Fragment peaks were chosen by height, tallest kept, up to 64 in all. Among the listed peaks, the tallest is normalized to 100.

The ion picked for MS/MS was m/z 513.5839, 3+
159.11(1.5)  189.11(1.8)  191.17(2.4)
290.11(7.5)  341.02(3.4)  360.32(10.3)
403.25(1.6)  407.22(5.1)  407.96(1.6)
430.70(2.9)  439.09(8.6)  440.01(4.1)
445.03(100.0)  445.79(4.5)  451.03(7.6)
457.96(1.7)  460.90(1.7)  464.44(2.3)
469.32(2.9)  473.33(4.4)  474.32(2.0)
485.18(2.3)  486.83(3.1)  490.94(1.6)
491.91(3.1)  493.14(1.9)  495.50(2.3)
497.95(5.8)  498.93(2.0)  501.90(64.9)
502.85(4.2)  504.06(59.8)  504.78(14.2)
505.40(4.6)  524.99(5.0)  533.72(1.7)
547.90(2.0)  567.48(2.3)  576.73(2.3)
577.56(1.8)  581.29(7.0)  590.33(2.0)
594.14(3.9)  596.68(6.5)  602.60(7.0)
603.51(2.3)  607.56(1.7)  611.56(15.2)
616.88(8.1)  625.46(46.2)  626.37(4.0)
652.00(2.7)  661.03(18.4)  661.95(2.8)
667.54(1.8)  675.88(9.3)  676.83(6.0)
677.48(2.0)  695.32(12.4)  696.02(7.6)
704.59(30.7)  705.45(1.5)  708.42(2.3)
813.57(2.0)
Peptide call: MGTPTHTPNELANR [very strong, 99%]
Modified residues: none
Molecular formula: C63H103N21O22S
Error: -0.6 ppm
Protein match: Uncharacterized protein (Tb11.02.2250, Q385V2)
Protein's organism: Trypanosoma brucei
Observed mass: 1537.730 Da
Fragment annotation: 290.11 = b3, 360.32 = y3, 469.32 = b9++, 473.33 = y4, 602.60 = y5, 603.51 = y5 M+1, 625.46 = b6 or y11++, 675.88 = y12++, 695.32 = y13-H2O++, 704.59 = y13++, 813.57 = y7

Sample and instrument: Material from Trypanosoma brucei brucei TREU927 was analysed. Sample conditions: strain: TREU927; material: affinity-purified mitoribosomal small subunit assembly intermediate. enzyme=trypsin. What were the spectra measured on? LTQ Orbitrap Elite. Fragment masses are of low resolution, good to about 0.5 m/z.